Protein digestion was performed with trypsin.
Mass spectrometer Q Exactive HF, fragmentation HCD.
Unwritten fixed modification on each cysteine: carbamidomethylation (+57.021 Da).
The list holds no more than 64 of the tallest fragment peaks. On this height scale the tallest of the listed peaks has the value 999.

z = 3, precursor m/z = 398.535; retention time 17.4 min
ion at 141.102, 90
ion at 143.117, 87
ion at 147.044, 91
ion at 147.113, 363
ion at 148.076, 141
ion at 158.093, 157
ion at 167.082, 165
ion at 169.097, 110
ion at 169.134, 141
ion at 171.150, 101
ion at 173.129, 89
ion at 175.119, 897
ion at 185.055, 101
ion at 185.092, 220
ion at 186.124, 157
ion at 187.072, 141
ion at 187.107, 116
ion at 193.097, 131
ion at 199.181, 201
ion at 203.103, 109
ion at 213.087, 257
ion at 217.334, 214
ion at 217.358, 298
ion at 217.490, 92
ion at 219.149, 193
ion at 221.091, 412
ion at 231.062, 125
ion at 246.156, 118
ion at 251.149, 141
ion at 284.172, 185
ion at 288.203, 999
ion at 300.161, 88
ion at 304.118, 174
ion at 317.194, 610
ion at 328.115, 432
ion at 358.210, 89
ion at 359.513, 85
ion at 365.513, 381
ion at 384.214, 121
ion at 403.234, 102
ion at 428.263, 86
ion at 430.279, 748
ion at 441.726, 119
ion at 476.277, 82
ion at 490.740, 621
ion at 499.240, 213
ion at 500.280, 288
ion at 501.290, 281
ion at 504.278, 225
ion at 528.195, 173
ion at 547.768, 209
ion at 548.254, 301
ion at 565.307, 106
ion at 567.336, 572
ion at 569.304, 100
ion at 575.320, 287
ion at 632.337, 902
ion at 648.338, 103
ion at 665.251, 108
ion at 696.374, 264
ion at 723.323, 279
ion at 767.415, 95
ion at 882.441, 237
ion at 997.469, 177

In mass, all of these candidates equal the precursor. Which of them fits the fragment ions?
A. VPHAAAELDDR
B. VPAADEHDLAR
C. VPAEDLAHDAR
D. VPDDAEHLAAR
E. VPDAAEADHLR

Option D. Matched b and y ions: 4 for A, 5 for B, 5 for C, 14 for D and 7 for E.

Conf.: very high, 99%
Peak assignments: y1-NH3 158.093, a2 169.134, y1 175.119, y2 246.156, y5(2+) 284.172, y3 317.194, internal PDD 328.115, y10(3+) 365.513, y7(2+) 384.214, y4 430.279, y8(2+) 441.726, y9(2+) 499.240, internal PDDAE 528.195, y10(2+) 547.768, y5 567.336, internal PDDAEH 665.251, y6 696.374, y7 767.415, y8 882.441, y9 997.469